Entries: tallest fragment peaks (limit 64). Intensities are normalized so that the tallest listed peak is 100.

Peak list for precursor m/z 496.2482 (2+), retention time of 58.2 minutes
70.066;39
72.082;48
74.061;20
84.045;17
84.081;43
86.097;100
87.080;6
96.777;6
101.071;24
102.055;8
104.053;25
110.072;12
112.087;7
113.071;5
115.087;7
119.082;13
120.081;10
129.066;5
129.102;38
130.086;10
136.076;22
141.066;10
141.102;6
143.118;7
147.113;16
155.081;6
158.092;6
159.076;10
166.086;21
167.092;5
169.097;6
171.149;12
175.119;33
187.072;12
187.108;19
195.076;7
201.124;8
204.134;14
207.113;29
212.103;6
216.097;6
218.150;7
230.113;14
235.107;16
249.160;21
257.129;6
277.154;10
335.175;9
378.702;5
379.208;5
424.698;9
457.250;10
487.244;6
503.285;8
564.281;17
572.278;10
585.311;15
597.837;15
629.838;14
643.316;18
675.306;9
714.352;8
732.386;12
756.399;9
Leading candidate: ADLQTQM[Carbamidomethyl]K
Confidence in the match: 0.60
Precursor neutral mass: 990.482 Da
Peak identities:
mz,ion
147.113,y1 +K
335.175,y2 +M[Carbamidomethyl]
564.281,y4 +TQ
187.072,b2 +AD
129.102,y1-H2O
130.086,y1-NH3
675.306,y5-NH3
159.076,a2
487.244,precursor-H2O++
74.061,Imm-T
84.045,Imm-Q-NH3
84.081,Imm-K-NH3
86.097,Imm-L/I
101.071,Imm-Q
104.053,Imm-M

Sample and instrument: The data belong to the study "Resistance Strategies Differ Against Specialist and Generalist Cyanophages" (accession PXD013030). Experimental condition: organism: Synechococcus; treatment: cyanophage infection. Enzymatic digestion was performed using trypsin. Mass spectrometer: Q Exactive. Fragmentation method: HCD.